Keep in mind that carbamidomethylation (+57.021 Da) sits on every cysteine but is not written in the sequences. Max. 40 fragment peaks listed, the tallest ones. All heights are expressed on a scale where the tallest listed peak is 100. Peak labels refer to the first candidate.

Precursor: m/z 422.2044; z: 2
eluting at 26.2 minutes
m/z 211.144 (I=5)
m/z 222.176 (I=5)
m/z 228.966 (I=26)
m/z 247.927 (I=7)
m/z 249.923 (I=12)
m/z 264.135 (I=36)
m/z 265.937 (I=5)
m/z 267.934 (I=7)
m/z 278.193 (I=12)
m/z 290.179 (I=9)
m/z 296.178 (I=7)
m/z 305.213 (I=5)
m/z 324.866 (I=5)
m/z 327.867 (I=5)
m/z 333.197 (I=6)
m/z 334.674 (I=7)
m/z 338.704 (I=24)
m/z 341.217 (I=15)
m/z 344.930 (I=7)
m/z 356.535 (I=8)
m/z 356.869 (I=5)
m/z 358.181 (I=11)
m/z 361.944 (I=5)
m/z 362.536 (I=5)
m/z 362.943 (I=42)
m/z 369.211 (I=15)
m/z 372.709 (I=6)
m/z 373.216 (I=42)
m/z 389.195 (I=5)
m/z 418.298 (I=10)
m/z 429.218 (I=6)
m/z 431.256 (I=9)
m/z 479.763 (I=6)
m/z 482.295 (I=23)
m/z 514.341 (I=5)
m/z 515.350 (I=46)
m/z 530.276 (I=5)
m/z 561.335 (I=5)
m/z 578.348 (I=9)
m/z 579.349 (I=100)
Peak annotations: {"222.176": "y2", "369.211": "y3", "482.295": "y4", "579.349": "y5", "290.179": "y5 2+", "338.704": "y6 2+", "305.213": "y3-CH4SO", "418.298": "y4-CH4SO", "515.350": "y5-CH4SO", "264.135": "b3-H3PO4", "373.216": "prec-H3PO4 2+", "211.144": "internal PL", "358.181": "internal PLM(+15.99)", "429.218": "internal PLM(+15.99)A"}
Best candidate: S(+79.97)PPLM(+15.99)AK(+4.03) [0.99]
Formula: C33H55[2H]4N8O13PS | Theoretical neutral mass: 842.3911 Da | Cleavages seen: 5 of 6 | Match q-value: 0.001 | Taxon: Homo sapiens

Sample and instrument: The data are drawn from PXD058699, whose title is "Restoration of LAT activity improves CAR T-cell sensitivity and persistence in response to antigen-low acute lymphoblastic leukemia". The sample under study is from Homo sapiens. Conditions of this sample: strain: Jurkat (CD22BBz CAR clone) co-incubated with NALM6; material: cells; time: 15 min co-incubation; extract: phosphopeptides (TiO2 and Fe-NTA enrichment); fraction: high pH fraction 11. Peptides were produced with trypsin as the protease. The instrument was Q Exactive HF-X, and the fragmentation method was HCD.